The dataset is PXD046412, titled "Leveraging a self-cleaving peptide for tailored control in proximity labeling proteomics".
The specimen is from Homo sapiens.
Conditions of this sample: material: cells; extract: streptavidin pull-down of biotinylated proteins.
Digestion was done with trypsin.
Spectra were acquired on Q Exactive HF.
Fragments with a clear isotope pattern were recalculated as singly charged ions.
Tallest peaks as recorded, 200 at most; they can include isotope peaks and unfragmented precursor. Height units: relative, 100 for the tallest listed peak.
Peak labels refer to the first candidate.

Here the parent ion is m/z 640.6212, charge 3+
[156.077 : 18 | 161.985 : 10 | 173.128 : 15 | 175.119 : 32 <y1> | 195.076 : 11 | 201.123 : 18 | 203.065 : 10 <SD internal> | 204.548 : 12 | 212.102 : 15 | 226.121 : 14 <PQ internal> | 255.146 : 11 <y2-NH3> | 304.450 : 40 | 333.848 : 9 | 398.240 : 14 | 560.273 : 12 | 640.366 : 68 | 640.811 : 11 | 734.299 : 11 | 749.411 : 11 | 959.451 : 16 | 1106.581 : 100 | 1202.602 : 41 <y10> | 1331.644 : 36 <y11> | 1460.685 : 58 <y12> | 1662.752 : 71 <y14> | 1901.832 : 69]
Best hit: QESDEESRPQNANYPR
Reliability: 0.90
PTMs: none
Calculated monoisotopic mass: 1918.8405 Da
Mass error: +0.6 ppm
Bond coverage: 5 of 15
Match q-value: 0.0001
Protein match: Transcription intermediary factor 1-alpha (TRIM24, O15164)
Position in protein: 742-757
Taxon: Homo sapiens
Residues whose order the peaks leave open: Q1-E2, S3-D4, S7-P15